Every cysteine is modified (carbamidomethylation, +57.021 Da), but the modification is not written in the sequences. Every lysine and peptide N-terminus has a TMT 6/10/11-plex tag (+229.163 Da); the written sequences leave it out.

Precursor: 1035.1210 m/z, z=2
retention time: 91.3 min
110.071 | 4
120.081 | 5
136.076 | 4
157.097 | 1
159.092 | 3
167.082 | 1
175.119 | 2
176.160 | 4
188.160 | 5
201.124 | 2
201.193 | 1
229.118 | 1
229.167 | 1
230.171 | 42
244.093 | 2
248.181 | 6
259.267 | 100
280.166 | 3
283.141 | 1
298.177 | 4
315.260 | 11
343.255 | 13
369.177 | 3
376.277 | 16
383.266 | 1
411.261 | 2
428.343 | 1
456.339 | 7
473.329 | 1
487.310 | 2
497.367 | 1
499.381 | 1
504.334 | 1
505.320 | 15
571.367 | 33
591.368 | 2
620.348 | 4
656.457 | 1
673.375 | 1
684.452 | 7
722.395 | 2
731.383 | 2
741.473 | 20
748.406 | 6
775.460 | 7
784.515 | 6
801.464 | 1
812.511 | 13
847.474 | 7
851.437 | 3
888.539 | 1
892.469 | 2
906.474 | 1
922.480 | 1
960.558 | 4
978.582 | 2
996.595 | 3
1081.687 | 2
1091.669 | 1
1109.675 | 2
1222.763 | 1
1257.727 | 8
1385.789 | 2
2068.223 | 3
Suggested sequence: LLDLGAPSIIVQN[Deamidated]EK
Confidence: 99%
Formula: C88[13C]8H163N19[15N]2O28 | Calculated mass: 2068.2186 Da | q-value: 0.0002 | Protein: DNA-directed RNA polymerase subunit beta' (rpoC, P37871) | Protein positions: 271-285 | Measured neutral mass: 2068.227 Da
Assigned peaks: intact tag at 230.171, b3 at 571.367, b5 at 741.473, y1 at 376.277, y2 at 505.320, b1 at 343.255, b6 at 812.511, a1 at 315.260, y9 at 1257.727, y5 at 847.474, b4 at 684.452, b2 at 456.339, y4 at 748.406, a6 at 784.515, y3 at 620.348, y6 at 960.558, PSI internal at 298.177, b8 at 996.595, PSI-18 internal at 280.166, PSII internal at 411.261, y11 at 1385.789, SI internal at 201.124, y2-18 at 487.310, a9 at 1081.687, b9 at 1109.675, y4-17 at 731.383, QN[Deamidated] internal at 244.093, b8-18 at 978.582, a2 at 428.343, b9-18 at 1091.669, b10 at 1222.763, a4 at 656.457, LD internal at 229.118

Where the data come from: Sample: Bacillus subtilis PY79. Recorded for this sample: strain: PY79; material: mature spores; extract: high pH reversed-phase peptide fraction; fraction: 4. The protease used was trypsin. The experiment used Orbitrap Fusion as its mass spectrometer.